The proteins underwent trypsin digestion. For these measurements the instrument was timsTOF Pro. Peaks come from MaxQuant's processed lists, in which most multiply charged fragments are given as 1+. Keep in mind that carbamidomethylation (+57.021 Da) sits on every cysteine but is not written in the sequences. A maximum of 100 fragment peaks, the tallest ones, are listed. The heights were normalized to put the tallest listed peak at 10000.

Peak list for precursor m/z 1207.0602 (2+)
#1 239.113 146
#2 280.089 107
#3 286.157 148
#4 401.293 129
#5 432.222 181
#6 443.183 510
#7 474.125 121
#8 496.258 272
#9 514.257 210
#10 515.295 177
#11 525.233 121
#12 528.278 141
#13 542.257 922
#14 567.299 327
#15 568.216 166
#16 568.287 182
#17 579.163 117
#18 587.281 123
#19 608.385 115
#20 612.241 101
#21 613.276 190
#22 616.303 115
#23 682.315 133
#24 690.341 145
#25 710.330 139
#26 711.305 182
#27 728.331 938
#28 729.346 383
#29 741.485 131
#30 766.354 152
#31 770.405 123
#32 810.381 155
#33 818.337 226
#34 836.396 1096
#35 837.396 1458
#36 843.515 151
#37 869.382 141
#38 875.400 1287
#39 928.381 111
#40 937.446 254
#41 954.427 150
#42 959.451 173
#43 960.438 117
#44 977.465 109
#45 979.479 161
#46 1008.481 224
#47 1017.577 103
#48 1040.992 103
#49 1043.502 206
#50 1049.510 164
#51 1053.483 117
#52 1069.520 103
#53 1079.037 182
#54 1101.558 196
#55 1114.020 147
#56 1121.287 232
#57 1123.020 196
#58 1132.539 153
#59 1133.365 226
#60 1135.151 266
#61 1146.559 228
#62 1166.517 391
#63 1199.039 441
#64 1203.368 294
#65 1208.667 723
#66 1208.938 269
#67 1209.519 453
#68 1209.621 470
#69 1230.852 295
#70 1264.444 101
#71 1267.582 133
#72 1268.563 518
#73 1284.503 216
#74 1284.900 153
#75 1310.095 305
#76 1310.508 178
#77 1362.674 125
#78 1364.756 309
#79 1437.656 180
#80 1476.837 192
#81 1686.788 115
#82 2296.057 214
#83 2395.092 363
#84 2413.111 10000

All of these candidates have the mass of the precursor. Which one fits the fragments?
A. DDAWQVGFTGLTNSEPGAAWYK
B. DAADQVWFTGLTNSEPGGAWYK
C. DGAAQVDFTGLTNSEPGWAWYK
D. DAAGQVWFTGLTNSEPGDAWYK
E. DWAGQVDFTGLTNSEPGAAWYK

The peptide is DAAGQVWFTGLTNSEPGDAWYK (D).

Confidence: firm
Fragment ions:
2413.111 → prec
875.400 → b8
836.396 → y7
728.331 → b7
542.257 → b6
443.183 → b5
1166.517 → y10
567.299 → y4
496.258 → y3
1146.559 → b11
711.305 → b7-NH3
1437.656 → y13
1114.020 → y20^2
710.330 → b7-H2O
682.315 → y5
1267.582 → y11
525.233 → b6-NH3
977.465 → y17-NH3^2
1069.520 → y19-H2O^2
1040.992 → y18-H2O^2